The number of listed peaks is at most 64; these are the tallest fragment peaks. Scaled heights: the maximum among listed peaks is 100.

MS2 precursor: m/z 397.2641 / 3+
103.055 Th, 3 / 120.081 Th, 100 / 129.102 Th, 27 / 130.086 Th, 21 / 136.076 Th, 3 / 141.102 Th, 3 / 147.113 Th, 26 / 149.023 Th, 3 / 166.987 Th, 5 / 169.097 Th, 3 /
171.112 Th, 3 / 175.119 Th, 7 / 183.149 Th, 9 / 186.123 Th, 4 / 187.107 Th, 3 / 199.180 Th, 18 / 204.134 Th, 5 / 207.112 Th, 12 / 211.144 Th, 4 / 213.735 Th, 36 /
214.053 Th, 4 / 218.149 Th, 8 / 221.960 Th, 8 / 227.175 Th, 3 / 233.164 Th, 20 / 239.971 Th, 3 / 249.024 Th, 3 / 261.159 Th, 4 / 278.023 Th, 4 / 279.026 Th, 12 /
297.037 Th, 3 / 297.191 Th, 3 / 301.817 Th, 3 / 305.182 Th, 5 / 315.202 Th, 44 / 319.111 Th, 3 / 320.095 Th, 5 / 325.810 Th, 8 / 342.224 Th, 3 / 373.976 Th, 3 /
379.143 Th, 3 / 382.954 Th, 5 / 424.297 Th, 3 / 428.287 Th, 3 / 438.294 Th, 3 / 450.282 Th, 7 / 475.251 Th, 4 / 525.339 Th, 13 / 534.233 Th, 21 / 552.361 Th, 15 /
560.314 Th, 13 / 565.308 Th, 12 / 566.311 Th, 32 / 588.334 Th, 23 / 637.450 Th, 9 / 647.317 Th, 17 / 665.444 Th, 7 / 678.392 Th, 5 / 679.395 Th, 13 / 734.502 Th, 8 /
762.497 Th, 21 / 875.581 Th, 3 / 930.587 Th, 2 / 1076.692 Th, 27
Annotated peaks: 147.113 (y1+), 218.149 (y2+), 315.202 (y3+), 428.287 (y4+), 525.339 (y5+), 1076.692 (y10+), 171.112 (b2+), 552.361 (b5+), 665.444 (b6+), 762.497 (b7+), 875.581 (b8+), 438.294 (b8++), 129.102 (y1-H2O+), 130.086 (y1-NH3+), 297.191 (y3-H2O+), 141.102 (b3-H2O++), 637.450 (a6+), 734.502 (a7+), 342.224 (int GKR)
Sequence: IGKRPIPLPAK (confident)
Elemental formula: C56H100N16O12; Calculated monoisotopic mass: 1188.7707 Da; Precursor mass error: -0.2 ppm; Order not fixed by the main ion series: K3-P5

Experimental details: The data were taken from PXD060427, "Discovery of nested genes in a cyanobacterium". Species sampled: Synechocystis sp. PCC 6803. Experimental condition: strain: PCC 6803 wild type; material: cells; genotype: wild type carrying rhamnose-inducible FLAG-tagged protein plasmid; medium: CD medium, high-density cultivation; time: 24 h after rhamnose induction; extract: anti-FLAG co-immunoprecipitation eluate. The digesting enzyme was trypsin. The experiment used Q Exactive HF as its mass spectrometer. Where isotope peaks gave a fragment's charge, it was converted to its singly charged m/z.